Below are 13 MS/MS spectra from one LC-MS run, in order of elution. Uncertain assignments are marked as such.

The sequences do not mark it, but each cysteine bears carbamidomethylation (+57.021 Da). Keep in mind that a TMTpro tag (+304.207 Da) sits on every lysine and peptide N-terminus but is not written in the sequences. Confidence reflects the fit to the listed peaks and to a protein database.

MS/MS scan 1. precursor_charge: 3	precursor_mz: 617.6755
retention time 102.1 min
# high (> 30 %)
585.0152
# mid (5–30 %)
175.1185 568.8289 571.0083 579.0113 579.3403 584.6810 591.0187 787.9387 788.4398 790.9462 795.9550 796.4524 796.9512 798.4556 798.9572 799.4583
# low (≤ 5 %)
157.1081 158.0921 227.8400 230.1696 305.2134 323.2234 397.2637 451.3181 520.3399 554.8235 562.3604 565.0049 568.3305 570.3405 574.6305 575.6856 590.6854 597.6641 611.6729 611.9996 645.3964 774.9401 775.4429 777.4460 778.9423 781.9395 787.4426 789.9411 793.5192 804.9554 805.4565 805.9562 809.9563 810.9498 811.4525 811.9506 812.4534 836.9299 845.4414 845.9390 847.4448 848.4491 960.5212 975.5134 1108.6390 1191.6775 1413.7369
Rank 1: TRT[Phospho]WESVKR [98%]
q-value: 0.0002; Protein's organism: Homo sapiens; Neutral mass: 1850.005 Da; Order not shown by the fragments: T1-R2, W4-E5, S6-K8
Peak assignments: 175.1185 y1; 793.5192 y4; 397.2637 y4 2+; 1108.6390 y6; 554.8235 y6 2+; 562.3604 b2; 157.1081 y1-H2O; 158.0921 y1-NH3; 1191.6775 y7-H3PO4; 645.3964 b3-H3PO4; 960.5212 b5-H3PO4; 585.0152 prec-H3PO4 3+; 611.6729 prec-H2O 3+; 611.9996 prec-NH3 3+; 305.2134 tag ion

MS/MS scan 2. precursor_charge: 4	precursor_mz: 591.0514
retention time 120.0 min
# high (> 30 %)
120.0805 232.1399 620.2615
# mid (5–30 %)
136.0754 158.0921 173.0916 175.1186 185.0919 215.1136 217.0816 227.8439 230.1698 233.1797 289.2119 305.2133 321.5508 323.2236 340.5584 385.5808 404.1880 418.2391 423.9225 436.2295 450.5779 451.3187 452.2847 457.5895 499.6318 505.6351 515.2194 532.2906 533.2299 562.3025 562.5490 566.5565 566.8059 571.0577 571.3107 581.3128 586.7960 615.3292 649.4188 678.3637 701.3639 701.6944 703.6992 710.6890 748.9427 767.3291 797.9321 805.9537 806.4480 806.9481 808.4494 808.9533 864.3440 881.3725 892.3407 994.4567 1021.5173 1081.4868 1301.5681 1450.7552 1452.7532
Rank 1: RKS[Phospho]GYSLNFSEGDGR [90%] / RKSGYS[Phospho]LNFSEGDGR [5%]
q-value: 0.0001; Protein's organism: Homo sapiens; Neutral mass: 2360.176 Da; Order not shown by the fragments: R1-S3, G4-Y5, G12-D13
Peak assignments, assuming the first: 175.1186 y1; 232.1399 y2; 404.1880 y4; 533.2299 y5; 620.2615 y6; 767.3291 y7; 881.3725 y8; 994.4567 y9; 1081.4868 y10; 1301.5681 y12; 797.9321 b8 2+; 532.2906 b8 3+; 581.3128 b9 3+; 710.6890 b13 3+; 158.0921 y1-NH3; 215.1136 y2-NH3; 515.2194 y5-H2O; 864.3440 y8-NH3; 748.9427 b8-H3PO4 2+; 566.5565 prec-H3PO4 4+; 586.7960 prec-NH3 4+; 217.0816 int SE; 120.0805 imm. F; 136.0754 imm. Y; 305.2133 tag ion; 566.8059 prec-H3PO4 4+ 13C

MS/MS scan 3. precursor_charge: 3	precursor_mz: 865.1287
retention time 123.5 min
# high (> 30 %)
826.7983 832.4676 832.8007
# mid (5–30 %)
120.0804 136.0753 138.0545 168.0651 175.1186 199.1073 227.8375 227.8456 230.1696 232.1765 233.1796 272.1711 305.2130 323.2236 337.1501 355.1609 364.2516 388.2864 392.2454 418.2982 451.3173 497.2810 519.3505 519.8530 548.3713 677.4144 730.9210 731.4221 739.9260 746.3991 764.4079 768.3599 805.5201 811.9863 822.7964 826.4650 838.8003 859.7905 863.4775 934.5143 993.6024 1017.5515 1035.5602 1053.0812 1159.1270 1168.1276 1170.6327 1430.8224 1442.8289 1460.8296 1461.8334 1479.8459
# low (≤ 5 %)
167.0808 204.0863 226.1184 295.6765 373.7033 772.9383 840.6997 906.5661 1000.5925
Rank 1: SPTSSVATPSS[Phospho]TISTPTKR [35%] / SPTSSVATPS[Phospho]STISTPTKR [35%] / SPTSSVATPSST[Phospho]ISTPTKR [20%] / SPTSSVAT[Phospho]PSSTISTPTKR [5%]
Protein's organism: Homo sapiens; Neutral mass: 2592.364 Da
Peak assignments, assuming the first: 175.1186 y1; 805.5201 y4; 906.5661 y5; 993.6024 y6; 392.2454 b1; 764.4079 b5; 863.4775 b6; 934.5143 b7; 1035.5602 b8; 1460.8296 y11-H3PO4; 730.9210 y11-H3PO4 2+; 746.3991 b5-H2O; 1017.5515 b8-H2O; 364.2516 a1; 832.4676 prec-H3PO4 3+; 305.2130 tag ion; 731.4221 y11-H3PO4 2+ 13C; 1461.8334 y11-H3PO4 13C

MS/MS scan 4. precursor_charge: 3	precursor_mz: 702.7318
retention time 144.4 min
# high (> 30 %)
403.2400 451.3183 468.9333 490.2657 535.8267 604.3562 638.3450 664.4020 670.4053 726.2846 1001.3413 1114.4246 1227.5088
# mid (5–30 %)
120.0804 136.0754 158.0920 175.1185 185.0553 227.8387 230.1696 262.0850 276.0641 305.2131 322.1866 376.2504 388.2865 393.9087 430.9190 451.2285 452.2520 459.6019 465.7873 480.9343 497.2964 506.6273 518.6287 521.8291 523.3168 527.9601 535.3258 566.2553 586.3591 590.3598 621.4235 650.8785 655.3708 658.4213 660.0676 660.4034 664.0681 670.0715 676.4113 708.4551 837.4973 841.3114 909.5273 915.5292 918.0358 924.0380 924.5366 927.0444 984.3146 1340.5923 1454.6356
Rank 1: RLTVSS[Phospho]LQESGLK [50%] / RLTVS[Phospho]SLQESGLK [40%]
Protein's organism: Homo sapiens; Neutral mass: 2105.174 Da
Peak assignments, assuming the first: 451.3183 y1; 621.4235 y3; 708.4551 y4; 837.4973 y5; 658.4213 b3-NH3; 465.7873 b6-H3PO4 2+; 586.3591 b8-H3PO4 2+; 650.8785 b9-H3PO4 2+; 670.0715 prec-H3PO4 3+; 305.2131 tag ion

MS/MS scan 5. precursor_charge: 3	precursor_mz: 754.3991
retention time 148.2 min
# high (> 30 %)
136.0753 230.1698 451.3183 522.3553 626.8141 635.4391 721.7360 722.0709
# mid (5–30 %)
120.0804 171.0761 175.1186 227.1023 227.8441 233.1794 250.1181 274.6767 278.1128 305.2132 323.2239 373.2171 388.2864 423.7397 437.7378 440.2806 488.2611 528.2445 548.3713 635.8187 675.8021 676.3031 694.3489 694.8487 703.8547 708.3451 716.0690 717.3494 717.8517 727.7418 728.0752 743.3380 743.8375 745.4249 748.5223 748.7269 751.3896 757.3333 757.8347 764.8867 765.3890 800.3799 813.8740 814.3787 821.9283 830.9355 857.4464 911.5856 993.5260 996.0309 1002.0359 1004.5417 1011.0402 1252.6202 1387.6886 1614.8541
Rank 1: SRQS[Phospho]ETYNYLLAK [95%]
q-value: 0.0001; Protein's organism: Homo sapiens; Neutral mass: 2260.175 Da; Order not shown by the fragments: S1-R2, Q3-N8
Peak assignments: 451.3183 y1; 522.3553 y2; 635.4391 y3; 748.5223 y4; 911.5856 y5; 274.6767 b2 2+; 675.8021 b8 2+; 757.3333 b9 2+; 813.8740 b10 2+; 745.4249 b4-H3PO4; 373.2171 b4-H3PO4 2+; 437.7378 b5-H3PO4 2+; 488.2611 b6-H3PO4 2+; 528.2445 b6-H2O 2+; 1252.6202 b8-H3PO4; 626.8141 b8-H3PO4 2+; 708.3451 b9-H3PO4 2+; 764.8867 b10-H3PO4 2+; 721.7360 prec-H3PO4 3+; 748.7269 prec-NH3 3+; 250.1181 int YN-CO; 278.1128 int YN; 136.0753 imm. Y; 305.2132 tag ion; 676.3031 b8 2+ 13C; 757.8347 b9 2+ 13C; 765.3890 b10-H3PO4 2+ 13C; 814.3787 b10 2+ 13C

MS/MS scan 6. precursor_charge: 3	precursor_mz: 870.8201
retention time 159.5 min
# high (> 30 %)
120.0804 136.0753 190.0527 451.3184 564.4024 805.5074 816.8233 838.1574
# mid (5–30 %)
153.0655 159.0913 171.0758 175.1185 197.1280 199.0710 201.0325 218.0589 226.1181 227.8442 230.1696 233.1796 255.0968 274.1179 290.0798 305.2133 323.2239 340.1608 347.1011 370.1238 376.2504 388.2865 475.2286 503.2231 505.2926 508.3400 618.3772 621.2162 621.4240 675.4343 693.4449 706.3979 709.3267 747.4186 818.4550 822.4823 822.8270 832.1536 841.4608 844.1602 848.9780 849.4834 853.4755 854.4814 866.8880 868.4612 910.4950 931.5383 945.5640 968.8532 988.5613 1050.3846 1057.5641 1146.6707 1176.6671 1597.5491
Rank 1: AELEALGM[Oxidation]KGT[Phospho]PSLGK [99%]
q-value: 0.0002; Protein's organism: Homo sapiens; Neutral mass: 2609.438 Da; Order not shown by the fragments: M8-T11, P12-S13
Peak assignments: 451.3184 y1; 508.3400 y2; 621.4240 y3; 805.5074 y5; 376.2504 b1; 505.2926 b2; 618.3772 b3; 747.4186 b4; 818.4550 b5; 931.5383 b6; 988.5613 b7; 945.5640 y7-H3PO4; 854.4814 b11-H3PO4 2+; 838.1574 prec-H3PO4 3+; 849.4834 prec-CH4SO 3+; 305.2133 tag ion

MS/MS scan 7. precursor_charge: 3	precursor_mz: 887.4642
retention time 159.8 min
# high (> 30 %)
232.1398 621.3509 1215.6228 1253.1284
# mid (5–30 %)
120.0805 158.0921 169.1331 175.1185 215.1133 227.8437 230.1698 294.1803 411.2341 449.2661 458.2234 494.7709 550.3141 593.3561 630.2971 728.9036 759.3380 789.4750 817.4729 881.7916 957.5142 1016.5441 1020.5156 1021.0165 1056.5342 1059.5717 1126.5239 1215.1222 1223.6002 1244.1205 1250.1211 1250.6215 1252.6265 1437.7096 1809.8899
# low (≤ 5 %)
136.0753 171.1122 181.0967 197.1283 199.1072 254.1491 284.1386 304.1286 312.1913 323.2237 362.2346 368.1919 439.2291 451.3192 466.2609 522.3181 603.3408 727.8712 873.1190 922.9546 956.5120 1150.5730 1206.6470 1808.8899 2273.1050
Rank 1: GSTAPVGGGAFPTIVEREPWDGR [99%]
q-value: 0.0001; Protein's organism: Homo sapiens; Neutral mass: 2659.371 Da; Order not shown by the fragments: P5-V6, G7-A10, P12-E16, P19-D21
Peak assignments: 175.1185 y1; 232.1398 y2; 630.2971 y5; 759.3380 y6; 458.2234 y7 2+; 727.8712 y12 2+; 1020.5156 y19 2+; 362.2346 b1; 449.2661 b2; 550.3141 b3; 621.3509 b4; 817.4729 b6; 1059.5717 b10; 1206.6470 b11; 1215.1222 b21 2+; 158.0921 y1-NH3; 215.1133 y2-NH3; 1126.5239 y9-NH3; 1437.7096 y12-NH3; 603.3408 b4-H2O; 522.3181 a3; 593.3561 a4; 789.4750 a6; 881.7916 prec-NH3 3+; 169.1331 int PV-CO; 171.1122 int PT-CO; 181.0967 int PT-H2O; 197.1283 int PV; 199.1072 int PT; 254.1491 int PVG; 284.1386 int PW; 294.1803 int PTI-H2O; 312.1913 int PTI; 368.1919 int PVGGG; 439.2291 int PVGGGA; 120.0805 imm. F; 1021.0165 y19 2+ 13C

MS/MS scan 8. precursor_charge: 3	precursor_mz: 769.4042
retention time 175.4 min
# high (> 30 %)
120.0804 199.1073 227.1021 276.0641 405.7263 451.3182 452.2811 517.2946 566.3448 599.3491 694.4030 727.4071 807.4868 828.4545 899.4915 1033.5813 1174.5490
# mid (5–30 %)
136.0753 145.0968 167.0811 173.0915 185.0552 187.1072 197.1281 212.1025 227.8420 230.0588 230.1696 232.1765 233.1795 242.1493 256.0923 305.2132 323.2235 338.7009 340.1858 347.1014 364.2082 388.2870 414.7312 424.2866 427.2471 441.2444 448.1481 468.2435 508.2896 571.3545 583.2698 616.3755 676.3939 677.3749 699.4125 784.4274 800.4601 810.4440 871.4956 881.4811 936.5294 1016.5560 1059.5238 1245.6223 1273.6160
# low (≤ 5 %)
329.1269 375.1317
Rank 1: FFQTACDVPELQDK [99%]
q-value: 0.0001; Protein's organism: Homo sapiens; Neutral mass: 2305.191 Da; Order not shown by the fragments: none
Peak assignments: 451.3182 y1; 566.3448 y2; 694.4030 y3; 807.4868 y4; 936.5294 y5; 1033.5813 y6; 517.2946 y6 2+; 452.2811 b1; 599.3491 b2; 727.4071 b3; 828.4545 b4; 899.4915 b5; 1059.5238 b6; 1174.5490 b7; 1273.6160 b8; 676.3939 y3-H2O; 677.3749 y3-NH3; 338.7009 y3-H2O 2+; 1016.5560 y6-NH3; 508.2896 y6-H2O 2+; 810.4440 b4-H2O; 881.4811 b5-H2O; 424.2866 a1; 571.3545 a2; 699.4125 a3; 800.4601 a4; 871.4956 a5; 1245.6223 a8; 145.0968 int TA-CO; 173.0915 int TA; 197.1281 int VP; 199.1073 int PE-CO; 227.1021 int PE; 242.1493 int LQ; 276.0641 int CD; 340.1858 int PEL; 347.1014 int ACD; 375.1317 int CDV; 448.1481 int TACD; 468.2435 int PELQ; 583.2698 int PELQD; 120.0804 imm. F; 305.2132 tag ion

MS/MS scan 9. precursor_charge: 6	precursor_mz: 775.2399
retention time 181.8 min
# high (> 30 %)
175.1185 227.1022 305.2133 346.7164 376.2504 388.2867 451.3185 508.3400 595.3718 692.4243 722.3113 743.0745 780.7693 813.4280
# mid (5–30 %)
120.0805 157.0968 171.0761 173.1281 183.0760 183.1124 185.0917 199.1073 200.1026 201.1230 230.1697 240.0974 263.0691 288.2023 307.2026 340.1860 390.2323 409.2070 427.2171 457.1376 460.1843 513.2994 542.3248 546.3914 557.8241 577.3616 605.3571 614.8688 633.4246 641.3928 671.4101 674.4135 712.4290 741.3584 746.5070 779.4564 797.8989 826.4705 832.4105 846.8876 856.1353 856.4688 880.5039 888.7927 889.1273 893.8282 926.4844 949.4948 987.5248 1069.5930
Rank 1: APS[Phospho]VANVGSHCDLSLKIPEISIQDM[Oxidation]TAQVTSPSGK [99%]
Protein's organism: Homo sapiens; Neutral mass: 4645.396 Da; Order not shown by the fragments: P2-L13, S14-I17, P18-E19, S21-V29
Peak assignments: 451.3185 y1; 508.3400 y2; 595.3718 y3; 692.4243 y4; 346.7164 y4 2+; 779.4564 y5; 390.2323 y5 2+; 880.5039 y6; 376.2504 b1; 846.8876 b13 2+; 813.4280 b17 3+; 888.7927 b19 3+; 926.4844 b20 3+; 577.3616 y3-H2O; 674.4135 y4-H2O; 542.3248 b3-H3PO4; 641.3928 b4-H3PO4; 712.4290 b5-H3PO4; 826.4705 b6-H3PO4; 1069.5930 b9-H3PO4; 741.3584 b12-H3PO4 2+; 797.8989 b13-H3PO4 2+; 157.0968 int VG; 173.1281 int LS-CO; 183.1124 int LS-H2O; 185.0917 int SP; 199.1073 int PE-CO; 200.1026 int AQ; 201.1230 int LS; 227.1022 int PE; 263.0691 int DM[Oxidation]; 340.1860 int IPE; 427.2171 int PEIS; 546.3914 int LK; 633.4246 int SLK; 746.5070 int LSLK; 305.2133 tag ion; 889.1273 b19 3+ 13C

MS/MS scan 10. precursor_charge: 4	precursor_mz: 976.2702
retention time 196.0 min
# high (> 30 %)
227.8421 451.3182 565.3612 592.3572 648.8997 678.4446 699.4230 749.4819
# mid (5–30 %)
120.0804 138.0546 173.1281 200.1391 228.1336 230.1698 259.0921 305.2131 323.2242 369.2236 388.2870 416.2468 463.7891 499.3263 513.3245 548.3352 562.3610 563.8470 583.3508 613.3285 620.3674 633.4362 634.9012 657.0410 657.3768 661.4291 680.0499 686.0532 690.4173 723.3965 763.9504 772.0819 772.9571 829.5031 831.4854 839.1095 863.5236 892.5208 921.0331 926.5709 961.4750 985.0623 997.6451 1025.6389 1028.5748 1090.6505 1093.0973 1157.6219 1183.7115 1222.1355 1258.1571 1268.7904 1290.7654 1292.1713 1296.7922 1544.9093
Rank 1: RTVPPAVTGITFLS[Phospho]GGQSEEEASINLNAINK [98%]
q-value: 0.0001; Protein's organism: Homo sapiens; Neutral mass: 3901.052 Da; Order not shown by the fragments: R1-T2, P4-A6, S14-A22, S23-I24, N25-L26
Peak assignments: 451.3182 y1; 565.3612 y2; 678.4446 y3; 749.4819 y4; 863.5236 y5; 1090.6505 y7; 1290.7654 y9; 562.3610 b2; 661.4291 b3; 926.5709 b6; 463.7891 b6 2+; 1025.6389 b7; 513.3245 b7 2+; 563.8470 b8 2+; 1183.7115 b9; 592.3572 b9 2+; 1296.7922 b10; 648.8997 b10 2+; 699.4230 b11 2+; 1544.9093 b12; 772.9571 b12 2+; 829.5031 b13 2+; 548.3352 y2-NH3; 583.3508 b9-H2O 2+; 690.4173 b11-H2O 2+; 763.9504 b12-H2O 2+; 892.5208 b15-H3PO4 2+; 921.0331 b16-H3PO4 2+; 985.0623 b17-H3PO4 2+; 1028.5748 b18-H3PO4 2+; 1093.0973 b19-H3PO4 2+; 1157.6219 b20-H3PO4 2+; 1222.1355 b21-H3PO4 2+; 633.4362 a3; 997.6451 a7; 1268.7904 a10; 200.1391 int IN-CO; 228.1336 int IN; 259.0921 int EE; 120.0804 imm. F; 305.2131 tag ion

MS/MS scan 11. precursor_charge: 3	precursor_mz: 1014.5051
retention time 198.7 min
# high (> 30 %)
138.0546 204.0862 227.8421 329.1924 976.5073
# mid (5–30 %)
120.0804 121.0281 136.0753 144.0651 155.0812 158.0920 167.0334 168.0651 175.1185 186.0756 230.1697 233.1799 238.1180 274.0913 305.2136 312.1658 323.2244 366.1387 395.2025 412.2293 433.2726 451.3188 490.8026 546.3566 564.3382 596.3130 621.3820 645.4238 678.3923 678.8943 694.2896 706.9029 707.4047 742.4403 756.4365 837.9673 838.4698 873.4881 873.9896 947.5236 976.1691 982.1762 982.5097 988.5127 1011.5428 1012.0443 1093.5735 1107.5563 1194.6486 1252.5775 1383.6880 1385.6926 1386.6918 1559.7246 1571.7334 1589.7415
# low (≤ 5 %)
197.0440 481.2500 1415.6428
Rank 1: QKDFLDGVYAFEYYPST[Phospho]PGR [95%] / QKDFLDGVYAFEYYPS[Phospho]TPGR [5%]
Protein's organism: Homo sapiens; Neutral mass: 3040.493 Da; Order not shown by the fragments: K2-D3, L5-D6, F11-E12, P15-T17, P18-G19
Peak assignments, assuming the first: 175.1185 y1; 329.1924 y3; 694.2896 y6; 433.2726 b1; 490.8026 b3 2+; 564.3382 b4 2+; 678.3923 b6 2+; 706.9029 b7 2+; 756.4365 b8 2+; 837.9673 b9 2+; 873.4881 b10 2+; 1011.5428 b12 2+; 158.0920 y1-NH3; 312.1658 y3-NH3; 412.2293 y4-H3PO4; 596.3130 y6-H3PO4; 120.0804 imm. F; 136.0753 imm. Y; 305.2136 tag ion; 678.8943 b6 2+ 13C; 707.4047 b7 2+ 13C; 873.9896 b10 2+ 13C

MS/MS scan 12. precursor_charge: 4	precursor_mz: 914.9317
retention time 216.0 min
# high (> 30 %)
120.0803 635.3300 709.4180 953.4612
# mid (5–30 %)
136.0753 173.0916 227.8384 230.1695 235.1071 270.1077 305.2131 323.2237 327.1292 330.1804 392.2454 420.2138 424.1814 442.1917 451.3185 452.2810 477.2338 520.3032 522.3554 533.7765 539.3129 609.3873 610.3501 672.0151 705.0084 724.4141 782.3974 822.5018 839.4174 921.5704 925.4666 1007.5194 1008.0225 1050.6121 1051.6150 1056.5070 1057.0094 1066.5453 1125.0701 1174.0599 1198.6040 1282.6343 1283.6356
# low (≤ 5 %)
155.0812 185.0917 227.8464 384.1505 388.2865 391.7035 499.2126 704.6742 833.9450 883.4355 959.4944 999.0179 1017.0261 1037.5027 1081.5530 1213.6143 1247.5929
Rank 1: SQDFGNLFSFPSYS[Phospho]QKS[Phospho]EDDSAK [40%] / SQDFGNLFSFPS[Phospho]YSQKS[Phospho]EDDSAK [30%] / SQDFGNLFSFPSY[Phospho]SQKS[Phospho]EDDSAK [10%] / SQDFGNLFSFPS[Phospho]YS[Phospho]QKSEDDSAK [5%]
Protein's organism: Homo sapiens; Neutral mass: 3655.698 Da
Peak assignments, assuming the first: 451.3185 y1; 522.3554 y2; 609.3873 y3; 724.4141 y4; 392.2454 b1; 520.3032 b2; 635.3300 b3; 782.3974 b4; 839.4174 b5; 953.4612 b6; 1066.5453 b7; 1213.6143 b8; 1037.5027 y7-H3PO4; 1056.5070 y13-H3PO4 2+; 1282.6343 b9-H2O; 925.4666 a6; 185.0917 int PS; 235.1071 int FS; 120.0803 imm. F; 136.0753 imm. Y; 305.2131 tag ion; 1057.0094 y13-H3PO4 2+ 13C; 1283.6356 b9-H2O 13C

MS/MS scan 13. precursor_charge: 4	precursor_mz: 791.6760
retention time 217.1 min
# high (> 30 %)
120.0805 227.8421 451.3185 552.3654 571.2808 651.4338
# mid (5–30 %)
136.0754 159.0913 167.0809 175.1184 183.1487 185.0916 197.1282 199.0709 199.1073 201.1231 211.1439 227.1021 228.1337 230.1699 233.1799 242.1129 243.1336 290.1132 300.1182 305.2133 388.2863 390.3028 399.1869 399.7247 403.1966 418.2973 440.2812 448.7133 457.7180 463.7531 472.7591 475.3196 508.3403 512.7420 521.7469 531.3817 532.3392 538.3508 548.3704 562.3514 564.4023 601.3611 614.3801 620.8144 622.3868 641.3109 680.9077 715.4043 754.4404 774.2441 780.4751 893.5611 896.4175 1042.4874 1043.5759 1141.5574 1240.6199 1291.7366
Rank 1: LNS[Phospho]NTQVVLLSATM[Oxidation]PSDVLEVTK [98%]
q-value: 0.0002; Protein's organism: Homo sapiens; Neutral mass: 3162.675 Da; Order not shown by the fragments: S3-Q6, L9-M14, P15-V18
Peak assignments: 451.3185 y1; 552.3654 y2; 651.4338 y3; 780.4751 y4; 893.5611 y5; 1291.7366 y9; 418.2973 b1; 532.3392 b2; 1042.4874 b6; 1141.5574 b7; 1240.6199 b8; 601.3611 b3-H3PO4; 715.4043 b4-H3PO4; 896.4175 b5-H2O; 1043.5759 b7-H3PO4; 390.3028 a1; 300.1182 int PSD; 399.1869 int PSDV; 641.3109 int PSDVLE; 305.2133 tag ion

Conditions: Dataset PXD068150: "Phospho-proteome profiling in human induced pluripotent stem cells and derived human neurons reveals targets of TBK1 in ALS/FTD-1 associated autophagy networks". Source species: Homo sapiens. The study identifies TBK1 phosphorylation targets linked to ALS/FTD by comparing isogenic induced pluripotent stem cell lines with different TBK1 genotypes, both as proliferating stem cells and as induced excitatory neurons. Samples were multiplexed with TMTpro 18-plex labels and analysed by phosphoproteomics normalised to protein abundance. Sample details: method: TMTpro 18-plex, Orbitrap HCD MS2. The sample was digested using trypsin. The fragments were produced by HCD.